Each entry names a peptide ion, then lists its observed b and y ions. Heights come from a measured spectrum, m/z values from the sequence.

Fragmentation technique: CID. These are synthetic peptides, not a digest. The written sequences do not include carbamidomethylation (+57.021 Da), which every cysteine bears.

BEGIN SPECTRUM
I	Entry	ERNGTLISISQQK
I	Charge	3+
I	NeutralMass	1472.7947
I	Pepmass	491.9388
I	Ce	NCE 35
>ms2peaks
1074.615 [1] y10
984.547 [3] b9
916.546 [10] y8
871.463 [109] b8
803.462 [81] y7
784.431 [270] b7
690.378 [1000] y6
671.347 [447] b6
664.352 [238] b12^2
603.346 [367] y5
600.323 [157] b11^2
558.263 [66] b5
536.293 [441] b10^2
509.301 [33] y9^2
458.777 [164] y8^2
457.215 [38] b4
436.235 [433] b8^2
403.230 [298] y3
402.235 [346] y7^2
400.194 [33] b3
392.719 [574] b7^2
345.693 [415] y6^2
336.177 [110] b6^2
302.177 [82] y5^2
286.151 [22] b2
275.171 [157] y2
229.111 [10] b4^2
202.119 [11] y3^2
147.113 [48] y1
143.579 [3] b2^2
138.089 [1] y2^2
END SPECTRUM

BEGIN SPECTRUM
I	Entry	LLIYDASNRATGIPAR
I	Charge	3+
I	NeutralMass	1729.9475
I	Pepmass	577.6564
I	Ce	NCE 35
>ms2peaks
1275.669 [3] b12
1218.648 [1] b11
1117.600 [3] b10
1113.612 [1] y11
1046.563 [1] b9
955.543 [1] y9
890.462 [3] b8
841.500 [1] y8
809.439 [42] y15^2
776.419 [5] b7
752.897 [1000] y14^2
696.355 [363] y13^2
694.880 [25] b13^2
689.387 [18] b6
685.399 [35] y7
638.338 [20] b12^2
618.350 [18] b5
614.823 [173] y12^2
614.362 [173] y6
609.828 [65] b11^2
559.304 [125] b10^2
557.310 [83] y11^2
523.785 [81] b9^2
521.791 [52] y10^2
513.314 [79] y5
503.323 [25] b4
478.275 [20] y9^2
456.293 [16] y4
421.254 [8] y8^2
343.209 [43] y3
343.203 [43] y7^2
340.259 [43] b3
307.685 [3] y6^2
257.161 [1] y5^2
246.156 [2] y2
227.175 [115] b2
175.119 [2] y1
END SPECTRUM

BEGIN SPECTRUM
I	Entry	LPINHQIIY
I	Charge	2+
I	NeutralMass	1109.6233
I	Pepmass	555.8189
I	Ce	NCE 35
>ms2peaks
997.547 [11] y8
929.557 [222] b8
900.494 [15] y7
816.473 [603] b7
787.410 [18] y6
703.389 [125] b6
673.367 [9] y5
575.330 [31] b5
536.308 [13] y4
499.277 [44] y8^2
465.282 [1000] b8^2
438.271 [7] b4
408.740 [657] b7^2
352.198 [101] b6^2
337.187 [3] y5^2
324.228 [7] b3
295.165 [224] y2
288.169 [1] b5^2
211.144 [12] b2
182.081 [87] y1
END SPECTRUM

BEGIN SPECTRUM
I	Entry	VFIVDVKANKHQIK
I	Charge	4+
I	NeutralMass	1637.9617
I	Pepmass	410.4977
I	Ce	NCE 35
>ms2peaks
986.567 [1] b9
872.524 [1] b8
838.489 [1] y7
801.487 [1] b7
767.452 [1] y6
696.920 [7] y12^2
690.393 [1] b12^2
673.392 [1] b6
653.409 [1] y5
640.378 [95] y11^2
626.364 [1] b11^2
590.844 [198] y10^2
574.324 [52] b5
557.835 [13] b10^2
533.330 [13] y9^2
525.314 [18] y4
513.972 [393] y13^3
498.293 [2] b13^3
483.796 [13] y8^2
464.949 [1000] y12^3
460.598 [10] b12^3
459.297 [55] b4
436.766 [2] b8^2
401.247 [5] b7^2
394.231 [9] y10^3
388.255 [11] y3
384.230 [2] y6^2
372.225 [8] b10^3
360.228 [19] b3
355.889 [509] y9^3
327.208 [1] y5^2
263.161 [38] y4^2
260.197 [1] y2
256.489 [1] y6^3
247.144 [74] b2
194.631 [1] y3^2
147.113 [3] y1
130.602 [2] y2^2
END SPECTRUM

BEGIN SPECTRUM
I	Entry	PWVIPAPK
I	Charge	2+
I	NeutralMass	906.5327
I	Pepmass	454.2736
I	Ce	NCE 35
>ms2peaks
810.487 [179] y7
761.434 [6] b7
664.382 [83] b6
624.408 [1000] y6
593.345 [8] b5
525.340 [208] y5
496.292 [68] b4
412.255 [179] y4
405.747 [34] y7^2
383.208 [150] b3
315.203 [8] y3
284.139 [499] b2
263.173 [1] y5^2
244.166 [88] y2
147.113 [4] y1
END SPECTRUM

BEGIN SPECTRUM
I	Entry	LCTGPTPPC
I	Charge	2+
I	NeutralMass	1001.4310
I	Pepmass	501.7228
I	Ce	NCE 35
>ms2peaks
889.354 [24] y8
824.397 [238] b8
729.324 [356] y7
727.344 [228] b7
630.292 [436] b6
628.276 [166] y6
571.254 [50] y5
529.244 [74] b5
474.202 [282] y4
432.191 [243] b4
375.170 [532] b3
373.154 [631] y3
276.101 [1000] y2
274.122 [911] b2
179.048 [266] y1
END SPECTRUM

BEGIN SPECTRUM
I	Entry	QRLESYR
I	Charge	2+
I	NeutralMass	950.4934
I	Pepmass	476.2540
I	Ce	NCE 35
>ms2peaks
823.442 [9] y6
777.389 [466] b6
667.341 [619] y5
614.326 [188] b5
554.257 [271] y4
527.294 [590] b4
425.214 [1000] y3
412.225 [244] y6^2
398.251 [237] b3
389.198 [35] b6^2
338.182 [126] y2
334.174 [19] y5^2
307.666 [6] b5^2
285.167 [164] b2
264.150 [9] b4^2
175.119 [365] y1
END SPECTRUM

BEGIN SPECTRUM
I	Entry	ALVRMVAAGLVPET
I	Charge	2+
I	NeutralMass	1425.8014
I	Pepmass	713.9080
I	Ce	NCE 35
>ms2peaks
1307.750 [1] b13
1178.708 [3] b12
1143.619 [3] y11
1081.655 [1000] b11
987.518 [6] y10
982.587 [133] b10
869.503 [15] b9
856.477 [6] y9
812.481 [59] b8
757.409 [26] y8
741.444 [42] b7
686.372 [94] y7
678.389 [19] y13^2
670.407 [60] b6
654.379 [197] b13^2
615.335 [43] y6
589.858 [15] b12^2
572.313 [7] y11^2
571.338 [5] b5
558.313 [10] y5
541.331 [39] b11^2
491.797 [16] b10^2
445.229 [86] y4
440.298 [6] b4
435.255 [1] b9^2
371.226 [2] b7^2
346.161 [466] y3
284.197 [4] b3
249.108 [6] y2
END SPECTRUM

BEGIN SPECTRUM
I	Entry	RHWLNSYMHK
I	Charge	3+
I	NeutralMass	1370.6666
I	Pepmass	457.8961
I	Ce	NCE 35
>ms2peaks
1088.509 [41] b8
1078.514 [5] y8
957.469 [12] b7
892.435 [20] y7
794.406 [14] b6
779.350 [284] y6
707.374 [36] b5
665.308 [164] y5
613.288 [214] b9^2
608.290 [24] y9^2
593.331 [145] b4
578.276 [91] y4
544.758 [27] b8^2
539.761 [94] y8^2
480.247 [272] b3
479.238 [41] b7^2
446.721 [1000] y7^2
415.212 [200] y3
397.706 [160] b6^2
390.179 [110] y6^2
354.190 [342] b5^2
333.157 [57] y5^2
297.169 [243] b4^2
294.167 [192] b2
289.641 [20] y4^2
284.172 [30] y2
240.627 [199] b3^2
208.110 [5] y3^2
147.113 [49] y1
END SPECTRUM

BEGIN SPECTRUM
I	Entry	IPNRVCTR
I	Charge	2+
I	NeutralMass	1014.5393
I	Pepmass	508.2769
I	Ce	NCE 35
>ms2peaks
902.463 [29] y7
841.435 [292] b7
805.410 [35] y6
740.387 [111] b6
691.367 [52] y5
580.357 [104] b5
535.266 [524] y4
481.288 [867] b4
451.735 [1000] y7^2
436.197 [295] y3
403.208 [226] y6^2
346.187 [140] y5^2
325.187 [35] b3
276.167 [75] y2
268.136 [6] y4^2
241.148 [19] b4^2
211.144 [48] b2
175.119 [244] y1
END SPECTRUM